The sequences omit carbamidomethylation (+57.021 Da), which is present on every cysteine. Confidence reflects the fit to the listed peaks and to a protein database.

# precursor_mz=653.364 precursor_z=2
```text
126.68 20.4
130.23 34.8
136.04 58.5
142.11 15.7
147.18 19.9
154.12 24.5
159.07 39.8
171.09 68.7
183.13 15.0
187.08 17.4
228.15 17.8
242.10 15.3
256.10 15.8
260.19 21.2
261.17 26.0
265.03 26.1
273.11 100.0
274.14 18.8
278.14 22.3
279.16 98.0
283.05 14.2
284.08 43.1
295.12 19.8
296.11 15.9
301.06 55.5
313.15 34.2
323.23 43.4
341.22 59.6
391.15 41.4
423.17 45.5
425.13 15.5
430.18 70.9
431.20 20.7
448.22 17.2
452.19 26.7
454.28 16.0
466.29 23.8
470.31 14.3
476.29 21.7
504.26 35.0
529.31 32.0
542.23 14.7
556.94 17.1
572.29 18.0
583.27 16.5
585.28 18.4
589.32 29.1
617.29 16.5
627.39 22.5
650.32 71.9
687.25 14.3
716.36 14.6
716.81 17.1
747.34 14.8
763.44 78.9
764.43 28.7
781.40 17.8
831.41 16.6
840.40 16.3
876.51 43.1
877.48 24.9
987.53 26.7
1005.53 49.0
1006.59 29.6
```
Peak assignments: imm Y 136.04; y1 147.18; imm W 159.07; y2-H2O 242.10; y2 260.19; a2 273.11; b2-H2O 283.05; b2-NH3 284.08; b2 301.06; y3 423.17; b3 430.18; b3 13C 431.20; y6 650.32; y7 763.44; y7 13C 764.43; y8 876.51; y8 13C 877.48; y9-H2O 987.53; y9 1005.53; y9 13C 1006.59
Hits: {"NWELLGGLYIK": "99%"}
Modifications: none | Explained intensity: 44% | Bonds covered: 7 of 10 | Protein match: Tetratricopeptide TPR_2 (Tery_5036, Q10UX7) | Residues: 81-91 | Observed mass: 1304.713 Da

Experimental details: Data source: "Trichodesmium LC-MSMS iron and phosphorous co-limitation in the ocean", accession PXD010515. The origin of the sample is Trichodesmium erythraeum IMS101. Sample details: strain: IMS101. Peptides were produced with trypsin as the protease. The measurements were made on Orbitrap Fusion. Low-resolution MS/MS; allow 0.5 m/z on fragment masses.